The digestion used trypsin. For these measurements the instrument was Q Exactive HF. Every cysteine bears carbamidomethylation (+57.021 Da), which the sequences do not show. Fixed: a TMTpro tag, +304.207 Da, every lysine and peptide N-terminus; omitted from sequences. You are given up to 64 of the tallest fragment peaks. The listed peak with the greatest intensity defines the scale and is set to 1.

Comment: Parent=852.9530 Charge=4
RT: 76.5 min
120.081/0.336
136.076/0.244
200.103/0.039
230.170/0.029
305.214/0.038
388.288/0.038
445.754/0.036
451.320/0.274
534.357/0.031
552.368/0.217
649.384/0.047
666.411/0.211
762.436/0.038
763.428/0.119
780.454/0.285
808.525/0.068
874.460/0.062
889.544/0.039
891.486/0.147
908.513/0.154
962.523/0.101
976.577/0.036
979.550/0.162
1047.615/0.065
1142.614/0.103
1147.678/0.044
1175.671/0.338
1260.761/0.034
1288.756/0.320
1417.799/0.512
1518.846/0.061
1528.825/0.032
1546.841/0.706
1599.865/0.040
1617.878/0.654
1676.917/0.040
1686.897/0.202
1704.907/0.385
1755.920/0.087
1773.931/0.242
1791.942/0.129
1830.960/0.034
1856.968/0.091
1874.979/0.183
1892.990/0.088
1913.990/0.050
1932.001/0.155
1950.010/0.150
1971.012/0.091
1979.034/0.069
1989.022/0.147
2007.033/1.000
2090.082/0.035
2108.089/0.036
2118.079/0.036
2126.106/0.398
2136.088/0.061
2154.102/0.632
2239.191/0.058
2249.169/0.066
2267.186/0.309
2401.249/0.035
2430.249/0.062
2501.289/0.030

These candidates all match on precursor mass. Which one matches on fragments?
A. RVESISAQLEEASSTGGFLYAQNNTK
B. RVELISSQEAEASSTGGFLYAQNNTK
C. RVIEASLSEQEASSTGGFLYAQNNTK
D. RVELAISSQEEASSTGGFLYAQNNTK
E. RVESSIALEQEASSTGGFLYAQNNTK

Option A.

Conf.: 0.99
Assigned peaks: y1 = 451.320, y2 = 552.368, y3 = 666.411, y4 = 780.454, y5 = 908.513, y6 = 979.550, y7 = 1142.614, b5 = 889.544, b6 = 976.577, b7 = 1047.615, b8 = 1175.671, b9 = 1288.756, b10 = 1417.799, b11 = 1546.841, b12 = 1617.878, b13 = 1704.907, b14 = 1791.942, b15 = 1892.990, b16 = 1950.010, b17 = 2007.033, b18 = 2154.102, b19 = 2267.186, b20 = 2430.249, b21 = 2501.289, y2-H2O = 534.357, y3-NH3 = 649.384, y4-H2O = 762.436, y4-NH3 = 763.428, y5-NH3 = 891.486, y5-H2O^2 = 445.754, y6-NH3 = 962.523, b11-H2O = 1528.825, b12-H2O = 1599.865, b13-H2O = 1686.897, b14-H2O = 1773.931, b15-H2O = 1874.979, b16-H2O = 1932.001, b17-H2O = 1989.022, b18-H2O = 2136.088, b19-H2O = 2249.169, a8 = 1147.678, a9 = 1260.761, a11 = 1518.846, a13 = 1676.917, a17 = 1979.034, a18 = 2126.106, a19 = 2239.191, int(AQ) = 200.103, imm. F = 120.081, imm. Y = 136.076, intact tag = 305.214